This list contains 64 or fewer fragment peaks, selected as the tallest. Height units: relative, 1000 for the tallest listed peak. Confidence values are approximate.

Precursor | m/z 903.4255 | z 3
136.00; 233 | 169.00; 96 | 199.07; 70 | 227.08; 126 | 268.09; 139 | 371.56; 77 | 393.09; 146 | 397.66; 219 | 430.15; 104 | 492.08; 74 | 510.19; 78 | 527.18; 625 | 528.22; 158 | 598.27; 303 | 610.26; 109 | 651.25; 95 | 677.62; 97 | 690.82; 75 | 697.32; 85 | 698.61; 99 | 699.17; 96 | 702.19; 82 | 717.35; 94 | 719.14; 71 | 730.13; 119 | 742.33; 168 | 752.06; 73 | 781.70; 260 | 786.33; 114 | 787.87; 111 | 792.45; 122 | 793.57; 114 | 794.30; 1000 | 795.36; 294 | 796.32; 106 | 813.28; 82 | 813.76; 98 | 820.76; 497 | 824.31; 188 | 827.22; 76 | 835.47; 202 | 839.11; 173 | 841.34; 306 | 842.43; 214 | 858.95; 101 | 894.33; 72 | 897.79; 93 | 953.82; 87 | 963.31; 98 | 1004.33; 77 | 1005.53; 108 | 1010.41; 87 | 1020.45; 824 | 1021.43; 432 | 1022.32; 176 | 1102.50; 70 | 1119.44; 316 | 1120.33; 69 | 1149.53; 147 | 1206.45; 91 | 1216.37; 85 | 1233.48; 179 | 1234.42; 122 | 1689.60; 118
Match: QREQEAVYDNYYEPEPVAPPSAR
Probability correct: 0.99
Not ruled out: none found
Formula: C119H174N32O41
Calculated mass: 2707.2514 Da
Error: +1.2 ppm
Intensity explained: 59%
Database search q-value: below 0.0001
Protein match: PRC-barrel (Tery_1550, Q115J4)
Position in protein: 260-282
Protein's organism: Trichodesmium erythraeum
Neutral mass: 2707.255 Da
Assignments:
* 136.00 = immonium Y
* 268.09 = b2-NH3
* 371.56 = b6^2
* 397.66 = y8^2
* 430.15 = y4
* 510.19 = y5-NH3
* 527.18 = y5
* 528.22 = y5 13C
* 598.27 = y6
* 697.32 = y7
* 698.61 = b11^2
* 742.33 = b6
* 786.33 = y14-H2O^2
* 794.30 = y8
* 824.31 = b7-NH3
* 841.34 = b7
* 842.43 = b7 13C
* 1004.33 = b8
* 1010.41 = y18-H2O^2
* 1020.45 = y10
* 1021.43 = y10 13C
* 1102.50 = b9-NH3
* 1119.44 = b9
* 1120.33 = b9 13C
* 1149.53 = y11
* 1216.37 = b10-NH3
* 1233.48 = b10
* 1234.42 = b10 13C

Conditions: The analysed material came from Trichodesmium erythraeum IMS101. The sample: strain: IMS101. Protease: trypsin. The experiment used Orbitrap Fusion as its mass spectrometer. Fragment masses are of low resolution, good to about 0.5 m/z.